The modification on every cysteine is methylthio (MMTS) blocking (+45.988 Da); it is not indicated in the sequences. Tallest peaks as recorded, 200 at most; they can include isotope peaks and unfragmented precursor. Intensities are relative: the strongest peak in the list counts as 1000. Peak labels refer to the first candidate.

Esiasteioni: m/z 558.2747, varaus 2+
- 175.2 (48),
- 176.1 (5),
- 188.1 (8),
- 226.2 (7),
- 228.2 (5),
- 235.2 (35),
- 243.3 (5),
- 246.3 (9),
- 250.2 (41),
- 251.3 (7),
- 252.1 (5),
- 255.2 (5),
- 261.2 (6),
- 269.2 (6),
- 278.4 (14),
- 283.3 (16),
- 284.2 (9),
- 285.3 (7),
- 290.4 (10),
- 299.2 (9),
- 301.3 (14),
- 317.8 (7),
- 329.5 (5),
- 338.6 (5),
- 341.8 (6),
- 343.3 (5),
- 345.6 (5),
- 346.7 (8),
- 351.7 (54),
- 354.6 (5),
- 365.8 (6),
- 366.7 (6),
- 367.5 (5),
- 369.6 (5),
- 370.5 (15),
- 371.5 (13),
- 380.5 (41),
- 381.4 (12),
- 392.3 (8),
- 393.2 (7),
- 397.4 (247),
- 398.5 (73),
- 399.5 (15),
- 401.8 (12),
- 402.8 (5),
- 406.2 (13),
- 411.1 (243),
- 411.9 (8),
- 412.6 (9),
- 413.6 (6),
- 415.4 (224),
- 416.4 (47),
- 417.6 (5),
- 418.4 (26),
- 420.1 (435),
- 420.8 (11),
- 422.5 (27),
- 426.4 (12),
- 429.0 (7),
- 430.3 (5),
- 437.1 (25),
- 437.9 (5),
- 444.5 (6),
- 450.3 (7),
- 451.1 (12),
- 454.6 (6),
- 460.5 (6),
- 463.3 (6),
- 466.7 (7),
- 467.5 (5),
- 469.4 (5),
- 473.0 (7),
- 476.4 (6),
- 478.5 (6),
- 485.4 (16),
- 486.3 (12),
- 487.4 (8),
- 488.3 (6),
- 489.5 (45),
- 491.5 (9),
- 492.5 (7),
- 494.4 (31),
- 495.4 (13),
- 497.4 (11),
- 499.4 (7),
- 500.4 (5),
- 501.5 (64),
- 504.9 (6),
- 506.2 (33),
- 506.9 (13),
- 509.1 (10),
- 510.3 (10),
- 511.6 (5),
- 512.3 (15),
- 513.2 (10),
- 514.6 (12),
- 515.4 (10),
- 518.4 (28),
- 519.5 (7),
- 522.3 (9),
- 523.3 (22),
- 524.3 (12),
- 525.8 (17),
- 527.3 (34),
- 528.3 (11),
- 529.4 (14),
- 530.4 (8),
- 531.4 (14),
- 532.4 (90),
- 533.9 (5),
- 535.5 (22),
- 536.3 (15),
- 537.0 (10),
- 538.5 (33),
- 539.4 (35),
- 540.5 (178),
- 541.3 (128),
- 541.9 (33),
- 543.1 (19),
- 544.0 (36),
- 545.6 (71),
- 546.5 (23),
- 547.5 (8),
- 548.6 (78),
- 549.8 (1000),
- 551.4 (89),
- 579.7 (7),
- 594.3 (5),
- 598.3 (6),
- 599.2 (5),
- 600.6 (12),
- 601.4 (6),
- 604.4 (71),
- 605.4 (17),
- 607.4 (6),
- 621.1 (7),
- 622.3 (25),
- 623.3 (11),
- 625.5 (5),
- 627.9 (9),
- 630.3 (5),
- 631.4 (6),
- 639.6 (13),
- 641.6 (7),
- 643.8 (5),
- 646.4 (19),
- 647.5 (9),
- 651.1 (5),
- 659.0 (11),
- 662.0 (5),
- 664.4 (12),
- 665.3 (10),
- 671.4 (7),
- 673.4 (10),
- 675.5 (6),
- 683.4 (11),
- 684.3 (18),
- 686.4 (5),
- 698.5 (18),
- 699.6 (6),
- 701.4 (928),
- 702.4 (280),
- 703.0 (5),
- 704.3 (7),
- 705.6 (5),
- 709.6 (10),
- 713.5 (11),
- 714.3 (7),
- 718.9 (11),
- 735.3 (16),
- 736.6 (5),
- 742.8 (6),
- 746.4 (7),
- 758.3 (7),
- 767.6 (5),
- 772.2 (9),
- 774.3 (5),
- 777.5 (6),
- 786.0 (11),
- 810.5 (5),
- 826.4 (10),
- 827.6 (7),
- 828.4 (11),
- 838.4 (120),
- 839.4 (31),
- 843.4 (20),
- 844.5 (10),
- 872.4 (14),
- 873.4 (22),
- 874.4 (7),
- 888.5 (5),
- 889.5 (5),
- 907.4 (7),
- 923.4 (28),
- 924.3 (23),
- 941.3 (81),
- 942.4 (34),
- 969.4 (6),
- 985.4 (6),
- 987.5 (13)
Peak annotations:
175.2 y1 +R
418.4 y3 +KD
604.4 y4 +W
701.4 y5 +P
838.4 y6 +H
420.1 y6^2+
501.5 y7^2+ +Y
415.4 b3 +NYH
941.3 b7
397.4 b3-H2O
923.4 b7-H2O
250.2 a2
398.5 b3-H2O isotope
416.4 b3 isotope
605.4 y4 isotope
702.4 y5 isotope
839.4 y6 isotope
942.4 b7 isotope
Match: NYHPWKDR
Reliability: confident, 99%
Modifications: none | Molecular formula: C51H70N16O13 | Error: +3.6 ppm | Explained intensity: 42% | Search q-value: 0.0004 | Observed mass: 1114.535 Da

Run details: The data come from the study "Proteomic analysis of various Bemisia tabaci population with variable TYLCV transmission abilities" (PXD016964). The sample was taken from Bemisia tabaci. Conditions of this sample: material: whole adult insects; medium: cotton seedlings. Enzyme used for proteolysis: trypsin. MS used: LTQ Orbitrap Velos. Expect fragment mass errors of up to 0.5 m/z.